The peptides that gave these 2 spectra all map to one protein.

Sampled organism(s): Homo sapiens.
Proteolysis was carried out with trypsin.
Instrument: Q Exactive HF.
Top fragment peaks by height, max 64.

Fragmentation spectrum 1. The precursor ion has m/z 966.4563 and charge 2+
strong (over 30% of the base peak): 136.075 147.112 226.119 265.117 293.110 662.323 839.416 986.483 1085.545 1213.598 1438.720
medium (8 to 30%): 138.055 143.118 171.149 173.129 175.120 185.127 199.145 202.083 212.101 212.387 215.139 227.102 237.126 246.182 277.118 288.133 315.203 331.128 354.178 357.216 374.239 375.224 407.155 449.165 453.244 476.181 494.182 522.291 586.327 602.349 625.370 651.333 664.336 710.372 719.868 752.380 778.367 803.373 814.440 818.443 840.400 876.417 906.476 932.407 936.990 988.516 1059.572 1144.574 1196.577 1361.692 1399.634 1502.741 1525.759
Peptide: YENSPQQVFSTEFEVK
How sure: 0.99
What each peak is:
147.11 y1
246.18 y2
375.22 y3
522.29 y4
651.33 y5
752.38 y6
839.42 y7
986.48 y8
1085.55 y9
1213.60 y10
1438.72 y12
719.87 y12 2+
1525.76 y13
293.11 b2
407.16 b3
494.18 b4
357.22 y3-H2O
1196.58 y10-NH3
662.32 y11-H2O 2+
876.42 y15-NH3 2+
476.18 b4-H2O
265.12 a2
202.08 internal-NS
226.12 internal-PQ
277.12 internal-EF
354.18 internal-PQQ
453.24 internal-PQQV
136.08 Imm-Y

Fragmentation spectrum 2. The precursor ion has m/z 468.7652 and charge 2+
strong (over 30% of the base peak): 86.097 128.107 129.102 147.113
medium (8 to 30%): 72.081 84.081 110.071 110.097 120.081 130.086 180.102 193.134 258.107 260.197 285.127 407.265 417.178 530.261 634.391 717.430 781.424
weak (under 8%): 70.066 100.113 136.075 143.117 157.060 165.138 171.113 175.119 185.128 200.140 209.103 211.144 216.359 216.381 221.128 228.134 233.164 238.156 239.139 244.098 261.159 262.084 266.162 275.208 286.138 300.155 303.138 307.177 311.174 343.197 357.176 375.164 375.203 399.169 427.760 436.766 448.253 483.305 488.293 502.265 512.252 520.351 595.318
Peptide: [Acetyl]-LM[Oxidation]NIFLK
How sure: 0.90
What each peak is:
147.11 y1
260.20 y2
407.27 y3
520.35 y4
634.39 y5
781.42 y6
303.14 b2
417.18 b3
530.26 b4
129.10 y1-H2O
130.09 y1-NH3
717.43 y6-CH4SO
239.14 b2-CH4SO
285.13 b2-H2O
399.17 b3-H2O
512.25 b4-H2O
128.11 a1
502.27 a4
436.77 parent-CH4SO 2+
200.14 internal-NI-CO
228.13 internal-NI
233.16 internal-IF-CO
261.16 internal-IF
262.08 internal-M[Oxidation]N
375.20 internal-NIF
84.08 Imm-K-NH3
86.10 Imm-L/I
120.08 Imm-F

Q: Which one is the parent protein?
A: Complement C3 (C3, P01024).